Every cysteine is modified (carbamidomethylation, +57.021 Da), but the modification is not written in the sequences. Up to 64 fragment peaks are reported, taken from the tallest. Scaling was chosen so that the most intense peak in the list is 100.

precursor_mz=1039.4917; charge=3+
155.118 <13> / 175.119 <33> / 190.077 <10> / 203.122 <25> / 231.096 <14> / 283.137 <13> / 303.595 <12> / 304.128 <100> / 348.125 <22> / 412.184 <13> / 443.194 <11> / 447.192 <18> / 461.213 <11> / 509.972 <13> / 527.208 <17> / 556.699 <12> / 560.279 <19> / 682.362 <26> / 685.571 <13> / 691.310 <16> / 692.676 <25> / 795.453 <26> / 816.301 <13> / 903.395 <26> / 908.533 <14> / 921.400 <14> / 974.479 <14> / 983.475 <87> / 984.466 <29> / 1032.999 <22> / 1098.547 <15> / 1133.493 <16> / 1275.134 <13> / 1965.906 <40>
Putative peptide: VMSEMLTEMVPGQEDSSDLELLQELHR
P(correct): 0.90
PTMs: none
Elemental formula: C130H214N34O48S3
Source protein: Target of myb1 like 2 membrane trafficking protein (TOM1L2, A0A3Q1N3D0)
Organism: Bos taurus
Neutral mass: 3115.453 Da
Peak identities:
175.119  y1
203.122  a2
231.096  internal-TE
412.184  internal-PGQE
447.192  b4
527.208  internal-PGQED
682.362  y5
691.310  b6
795.453  y6
903.395  b8-H2O
908.533  y7
921.400  b8
974.479  y17-H2O²⁺
983.475  y17²⁺
1032.999  y18²⁺
1098.547  y19²⁺
1133.493  b10-H2O

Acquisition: The origin of the sample is Bos taurus. Conditions of this sample: material: anterior pituitary; treatment: high plane of nutrition; time: 21 weeks of age. Proteolytic enzyme: trypsin. Measured on Q Exactive HF (HCD).